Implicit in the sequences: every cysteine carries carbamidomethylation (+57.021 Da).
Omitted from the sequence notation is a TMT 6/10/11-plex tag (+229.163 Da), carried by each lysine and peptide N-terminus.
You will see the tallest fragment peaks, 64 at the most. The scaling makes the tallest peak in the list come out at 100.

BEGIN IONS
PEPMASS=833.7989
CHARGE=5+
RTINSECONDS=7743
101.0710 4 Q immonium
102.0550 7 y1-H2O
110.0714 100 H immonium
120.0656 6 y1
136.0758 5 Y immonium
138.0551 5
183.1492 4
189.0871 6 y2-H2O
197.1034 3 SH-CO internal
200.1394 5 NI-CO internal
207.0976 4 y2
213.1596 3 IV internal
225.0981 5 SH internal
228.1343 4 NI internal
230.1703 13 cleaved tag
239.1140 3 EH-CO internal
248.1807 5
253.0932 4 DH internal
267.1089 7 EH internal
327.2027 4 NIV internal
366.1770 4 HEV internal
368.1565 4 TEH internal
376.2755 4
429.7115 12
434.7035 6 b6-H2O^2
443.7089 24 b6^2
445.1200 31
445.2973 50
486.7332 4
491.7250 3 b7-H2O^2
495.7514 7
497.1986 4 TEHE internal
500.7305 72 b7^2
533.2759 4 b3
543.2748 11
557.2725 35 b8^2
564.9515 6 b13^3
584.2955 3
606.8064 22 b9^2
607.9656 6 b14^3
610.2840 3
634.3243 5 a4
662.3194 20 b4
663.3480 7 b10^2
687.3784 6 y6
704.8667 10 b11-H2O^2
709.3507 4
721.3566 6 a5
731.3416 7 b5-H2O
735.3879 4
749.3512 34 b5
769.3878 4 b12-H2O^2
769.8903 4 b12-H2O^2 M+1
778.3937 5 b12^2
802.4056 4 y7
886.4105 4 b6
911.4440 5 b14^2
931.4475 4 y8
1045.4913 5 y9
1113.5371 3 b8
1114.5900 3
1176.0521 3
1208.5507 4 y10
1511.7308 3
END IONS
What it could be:
#1 ESSESHNIVITEHEVAQDDHLTQQYNEDRNPIST [confident, 99%]
Precursor mass error: +2.6 ppm
Share of listed intensity explained: 77%
Cleavages seen: 18 of 33
Source protein: Semenogelin-2 (SEMG2, Q02383)
Measured neutral mass: 4163.958 Da
Peptide ends: one end was not made by the enzyme

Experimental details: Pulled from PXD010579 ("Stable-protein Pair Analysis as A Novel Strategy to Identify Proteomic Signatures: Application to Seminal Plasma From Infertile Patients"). Sample species: Homo sapiens. The sample: material: seminal plasma. Enzyme used for proteolysis: trypsin. Mass spectrometer LTQ Orbitrap Velos, fragmentation HCD.